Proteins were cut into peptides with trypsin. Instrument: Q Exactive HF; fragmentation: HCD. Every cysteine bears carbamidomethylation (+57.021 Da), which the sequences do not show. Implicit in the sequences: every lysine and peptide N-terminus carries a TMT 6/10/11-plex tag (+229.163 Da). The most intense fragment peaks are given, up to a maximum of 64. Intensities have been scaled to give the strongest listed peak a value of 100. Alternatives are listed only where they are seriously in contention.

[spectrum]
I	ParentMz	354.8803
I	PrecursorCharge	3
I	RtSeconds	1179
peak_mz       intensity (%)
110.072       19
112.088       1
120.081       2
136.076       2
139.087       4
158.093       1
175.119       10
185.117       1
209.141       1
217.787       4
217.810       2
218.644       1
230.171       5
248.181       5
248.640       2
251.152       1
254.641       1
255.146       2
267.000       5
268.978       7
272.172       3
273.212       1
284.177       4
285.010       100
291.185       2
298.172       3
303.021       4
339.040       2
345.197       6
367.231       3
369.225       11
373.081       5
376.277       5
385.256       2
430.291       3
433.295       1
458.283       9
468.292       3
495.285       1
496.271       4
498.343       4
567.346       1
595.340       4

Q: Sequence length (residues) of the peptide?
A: Residue count: 7.

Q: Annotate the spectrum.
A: 175.119 y1+; 272.172 y2+; 369.225 y3+; 185.117 y3++; 468.292 y4+; 345.197 b1+; 458.283 b2+; 595.340 b3+; 298.172 b3++; 158.093 y1-NH3+; 255.146 y2-NH3+; 430.291 a2+; 567.346 a3+; 110.072 imm H; 112.088 imm R-NH3; 230.171 tag ion

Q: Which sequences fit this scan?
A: DIHVPPR
Estimated confidence: 99%

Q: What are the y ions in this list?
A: y1, y2, y3 and y4.